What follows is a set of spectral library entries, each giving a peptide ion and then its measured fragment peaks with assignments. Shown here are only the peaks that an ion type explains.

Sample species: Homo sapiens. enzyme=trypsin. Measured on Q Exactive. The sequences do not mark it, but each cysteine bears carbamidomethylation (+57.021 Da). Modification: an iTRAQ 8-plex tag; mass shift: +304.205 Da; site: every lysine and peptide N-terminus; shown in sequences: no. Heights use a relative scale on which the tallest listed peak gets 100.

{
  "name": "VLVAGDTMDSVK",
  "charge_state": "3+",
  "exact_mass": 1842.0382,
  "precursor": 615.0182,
  "ms2": {"104.053": [17, "Imm-M"], "244.092": [7, "internal AGD"], "274.102": [5, "internal GDT"], "404.278": [55, "b1"], "451.315": [100, "y1"], "489.373": [5, "a2"], "517.362": [50, "b2"], "550.385": [10, "y2"], "637.417": [11, "y3"], "687.471": [14, "b4"], "752.441": [11, "y4"], "859.518": [15, "b6"], "942.557": [7, "b7-H2O"], "960.565": [6, "b7"]}
}
ID confidence: confident, 99%

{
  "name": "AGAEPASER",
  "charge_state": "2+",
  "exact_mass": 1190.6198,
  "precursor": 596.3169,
  "ms2": {"102.055": [3, "Imm-E"], "112.087": [9, "Imm-R-NH3"], "158.092": [16, "y1-NH3"], "175.119": [77, "y1"], "256.129": [9, "internal PAS"], "304.162": [3, "y2"], "348.251": [4, "a1"], "374.167": [9, "y3-NH3"], "376.246": [44, "b1"], "385.170": [8, "internal EPAS"], "433.267": [15, "b2"], "445.201": [3, "y4-NH3"], "476.309": [3, "a3"], "504.303": [19, "b3"], "541.268": [4, "y5-H2O"], "542.259": [26, "y5-NH3"], "559.284": [100, "y5"], "587.318": [3, "p-H2O++"], "587.814": [4, "p-NH3++"], "605.349": [3, "a4"], "633.347": [36, "b4"], "670.307": [3, "y6-H2O"], "688.323": [3, "y6"], "759.364": [11, "y7"], "801.433": [4, "b6"], "816.387": [38, "y8"]}
}
ID confidence: confident, 99%

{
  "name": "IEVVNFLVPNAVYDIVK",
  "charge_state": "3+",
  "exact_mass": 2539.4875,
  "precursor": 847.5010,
  "ms2": {"102.055": [4, "Imm-E"], "136.076": [25, "Imm-Y"], "171.113": [2, "internal AV"], "184.108": [8, "internal PN-CO"], "186.088": [4, "internal NA"], "201.123": [5, "internal EV-CO"], "212.103": [72, "internal PN"], "214.119": [7, "internal VN"], "229.118": [2, "internal EV"], "234.123": [5, "internal NF-CO"], "261.158": [2, "internal FL"], "262.118": [4, "internal NF"], "279.098": [5, "internal YD"], "283.140": [100, "internal PNA"], "285.156": [4, "internal NAV"], "305.209": [16, "tag ion"], "313.187": [4, "internal VVN"], "378.166": [5, "internal VYD"], "382.208": [28, "internal VPNA"], "390.300": [5, "a1"], "418.293": [36, "b1"], "451.315": [72, "y1"], "519.340": [5, "a2"], "545.272": [2, "internal PNAVY"], "547.336": [49, "b2"], "550.383": [45, "y2"], "618.407": [8, "a3"], "646.404": [59, "b3"], "660.298": [14, "internal PNAVYD"], "663.468": [25, "y3"], "745.475": [36, "b4"], "778.493": [20, "y4"], "859.515": [74, "b5"], "941.556": [32, "y5"], "978.586": [12, "a6"], "1006.585": [65, "b6"], "1040.624": [7, "y6"], "1111.662": [5, "y7"], "1119.668": [37, "b7"], "1218.737": [19, "b8"]}
}
ID confidence: confident, 99%

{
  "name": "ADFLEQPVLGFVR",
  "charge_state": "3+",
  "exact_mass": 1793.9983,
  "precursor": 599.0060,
  "ms2": {"101.071": [18, "Imm-Q"], "102.055": [19, "Imm-E"], "112.088": [3, "Imm-R-NH3"], "158.092": [10, "y1-NH3"], "169.134": [35, "internal PV-CO"], "175.119": [36, "y1"], "197.129": [22, "internal PV"], "205.098": [3, "internal GF"], "215.139": [4, "internal LE-CO"], "240.098": [14, "internal EQ-H2O"], "243.133": [6, "internal LE"], "257.161": [7, "y2-NH3"], "258.109": [4, "internal EQ"], "274.188": [3, "y2"], "310.214": [4, "internal PVL"], "318.179": [5, "internal LGF"], "371.194": [3, "internal LEQ"], "376.247": [20, "b1"], "421.255": [4, "y3"], "461.251": [4, "y4-NH3"], "478.277": [29, "y4"], "491.274": [100, "b2"], "514.302": [3, "internal PVLGF"], "574.333": [4, "y5-NH3"], "591.361": [41, "y5"], "610.347": [19, "a3"], "638.342": [83, "b3"], "690.430": [17, "y6"], "723.430": [9, "a4"], "751.427": [32, "b4"], "770.457": [5, "y7-NH3"], "787.483": [82, "y7"], "852.481": [3, "a5"], "880.473": [13, "b5"], "898.517": [11, "y8-NH3"], "915.538": [9, "y8"], "1008.530": [7, "b6"], "1009.539": [8, "b6 13C"], "1044.574": [5, "y9"]}
}
ID confidence: confident, 99%